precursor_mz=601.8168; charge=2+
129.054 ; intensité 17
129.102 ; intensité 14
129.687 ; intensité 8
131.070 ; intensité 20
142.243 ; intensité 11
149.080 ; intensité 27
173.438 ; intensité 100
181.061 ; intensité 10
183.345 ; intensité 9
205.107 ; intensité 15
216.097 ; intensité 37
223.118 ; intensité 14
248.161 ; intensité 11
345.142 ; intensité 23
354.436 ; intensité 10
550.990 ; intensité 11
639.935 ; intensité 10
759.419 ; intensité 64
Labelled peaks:
- y7, 759.42
- b2, 216.10
- b3, 345.14
- y1-H2O, 129.10
Top candidate: SQEVPESVISK, 0.90
Molecular formula: C51H87N13O20
Monoisotopic mass: 1201.6190 Da
Explained intensity: 34%
Organism: Mus musculus

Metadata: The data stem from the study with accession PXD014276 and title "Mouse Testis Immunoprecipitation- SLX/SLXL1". Sample: Mus musculus. Sample conditions: material: testis lysate; treatment: SLX/SLXL1 antibody immunoprecipitation. Digestion was done with trypsin. Fragmentation was carried out by HCD.